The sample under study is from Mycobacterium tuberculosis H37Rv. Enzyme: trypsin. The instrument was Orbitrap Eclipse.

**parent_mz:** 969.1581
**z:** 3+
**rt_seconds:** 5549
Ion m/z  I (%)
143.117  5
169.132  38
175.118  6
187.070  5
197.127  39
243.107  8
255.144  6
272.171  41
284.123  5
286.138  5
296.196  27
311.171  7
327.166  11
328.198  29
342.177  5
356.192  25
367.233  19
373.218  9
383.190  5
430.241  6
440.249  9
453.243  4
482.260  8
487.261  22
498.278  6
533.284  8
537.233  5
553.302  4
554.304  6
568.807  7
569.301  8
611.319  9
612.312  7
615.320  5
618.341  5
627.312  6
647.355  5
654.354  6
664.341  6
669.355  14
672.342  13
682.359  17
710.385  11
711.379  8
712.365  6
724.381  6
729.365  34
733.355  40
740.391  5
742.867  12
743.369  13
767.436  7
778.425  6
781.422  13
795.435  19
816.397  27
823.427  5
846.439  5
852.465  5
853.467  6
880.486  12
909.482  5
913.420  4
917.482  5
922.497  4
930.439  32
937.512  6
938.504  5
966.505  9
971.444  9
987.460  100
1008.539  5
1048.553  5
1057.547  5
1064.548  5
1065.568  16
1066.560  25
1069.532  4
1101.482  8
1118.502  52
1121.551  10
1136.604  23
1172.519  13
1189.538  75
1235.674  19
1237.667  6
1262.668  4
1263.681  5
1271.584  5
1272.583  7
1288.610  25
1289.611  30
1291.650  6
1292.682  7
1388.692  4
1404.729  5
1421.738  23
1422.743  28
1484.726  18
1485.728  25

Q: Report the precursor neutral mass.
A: The m/z less the proton mass (1.00728), all multiplied by 3, is 2904.452 Da.

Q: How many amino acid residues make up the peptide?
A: Residue count: 34.

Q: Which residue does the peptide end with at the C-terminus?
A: Arginine, R.

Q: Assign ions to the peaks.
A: [(169.132, "int(PV-CO)"), (175.118, "y1"), (187.070, "int(GE)"), (197.127, "int(PV)"), (243.107, "b4"), (255.144, "y2-NH3"), (272.171, "y2"), (284.123, "int(GEP)"), (286.138, "int(VGE)"), (296.196, "int(PVV)"), (327.166, "int(PSAA)"), (328.198, "a5"), (356.192, "b5"), (367.233, "int(PVVA)"), (373.218, "y3"), (383.190, "int(VGEP)"), (430.241, "y4"), (440.249, "int(PSAAI)"), (453.243, "b6"), (487.261, "y5"), (498.278, "int(PVVAM)"), (611.319, "b8"), (615.320, "y6"), (654.354, "a9"), (664.341, "b9-H2O"), (672.342, "y7"), (682.359, "b9"), (729.365, "y8"), (742.867, "y16²⁺"), (743.369, "y16²⁺ isotope"), (767.436, "a10"), (795.435, "b10"), (816.397, "y9"), (852.465, "b11"), (853.467, "b11 isotope"), (909.482, "b12"), (913.420, "y10-NH3"), (930.439, "y10"), (938.504, "a13"), (966.505, "b13"), (987.460, "y11"), (1065.568, "b14"), (1101.482, "y12-NH3"), (1118.502, "y12"), (1136.604, "b15"), (1172.519, "y13-NH3"), (1189.538, "y13"), (1235.674, "b16"), (1271.584, "y14-NH3"), (1272.583, "y14-NH3 isotope"), (1288.610, "y14"), (1289.611, "y14 isotope"), (1292.682, "b17"), (1421.738, "b18"), (1422.743, "b18 isotope"), (1484.726, "y16"), (1485.728, "y16 isotope")]

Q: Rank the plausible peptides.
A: GAGGLPSAAIGGGVAVGEPVVAMGNSGGQGGTPR, 0.99

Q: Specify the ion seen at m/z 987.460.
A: m/z 987.460 is assigned as y11, that is, the last 11 residues (GNSGGQGGTPR), charge 1+.

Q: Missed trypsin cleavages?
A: None.

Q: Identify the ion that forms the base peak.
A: Ion y11 is the peak at m/z 987.460: the last 11 residues (GNSGGQGGTPR), charge 1+.

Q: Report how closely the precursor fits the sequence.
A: The computed m/z is 969.1577; the error is therefore +0.4 ppm.